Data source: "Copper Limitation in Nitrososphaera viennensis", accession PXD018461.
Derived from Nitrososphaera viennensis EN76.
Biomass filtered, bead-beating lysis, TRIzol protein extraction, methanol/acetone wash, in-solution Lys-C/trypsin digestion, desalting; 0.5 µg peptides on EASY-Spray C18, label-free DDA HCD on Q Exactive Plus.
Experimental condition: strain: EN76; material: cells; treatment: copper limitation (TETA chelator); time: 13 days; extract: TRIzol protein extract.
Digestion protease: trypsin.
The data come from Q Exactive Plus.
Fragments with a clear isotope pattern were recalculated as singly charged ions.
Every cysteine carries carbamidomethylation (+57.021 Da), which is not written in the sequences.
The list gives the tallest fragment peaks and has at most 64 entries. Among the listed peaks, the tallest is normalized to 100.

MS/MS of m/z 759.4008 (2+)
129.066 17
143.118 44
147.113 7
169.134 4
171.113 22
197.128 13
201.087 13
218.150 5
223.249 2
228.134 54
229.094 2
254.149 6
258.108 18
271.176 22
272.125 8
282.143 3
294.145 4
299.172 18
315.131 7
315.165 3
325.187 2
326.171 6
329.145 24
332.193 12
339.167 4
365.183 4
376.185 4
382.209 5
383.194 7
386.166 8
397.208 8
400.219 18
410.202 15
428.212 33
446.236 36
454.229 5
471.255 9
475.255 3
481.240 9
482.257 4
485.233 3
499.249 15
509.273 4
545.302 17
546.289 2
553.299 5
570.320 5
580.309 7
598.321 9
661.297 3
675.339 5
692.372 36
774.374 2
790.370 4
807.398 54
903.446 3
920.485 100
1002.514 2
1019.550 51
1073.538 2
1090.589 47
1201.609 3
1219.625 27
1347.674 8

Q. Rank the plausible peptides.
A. GLGAEAVIDFVNNAK (high, 99%)

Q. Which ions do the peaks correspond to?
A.
- y1, 147.113
- y2, 218.150
- y3, 332.193
- y4, 446.236
- y5, 545.302
- y6, 692.372
- y7, 807.398
- y8, 920.485
- y9, 1019.550
- y10, 1090.589
- y11, 1219.625
- b2, 171.113
- b3, 228.134
- b4, 299.172
- b5, 428.212
- b6, 499.249
- b7, 598.321
- y3-NH3, 315.165
- y6-NH3, 675.339
- y7-NH3, 790.370
- y11-H2O, 1201.609
- b5-H2O, 410.202
- b6-H2O, 481.240
- b7-H2O, 580.309
- a2, 143.118
- a4, 271.176
- a5, 400.219
- a6, 471.255
- a7, 570.320
- internal GA, 129.066
- internal AE, 201.087
- internal NN, 229.094
- internal GAE, 258.108
- internal AEA, 272.125
- internal GAEA, 329.145
- internal IDF, 376.185
- internal VIDF, 475.255

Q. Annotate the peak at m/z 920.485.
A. m/z 920.485 is due to y8, that is, the last 8 residues (IDFVNNAK), charge 1+.

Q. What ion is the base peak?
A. Ion y8 is the peak at m/z 920.485: the last 8 residues (IDFVNNAK), charge 1+.

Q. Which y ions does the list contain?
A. y1, y2, y3, y4, y5, y6, y7, y8, y9, y10 and y11.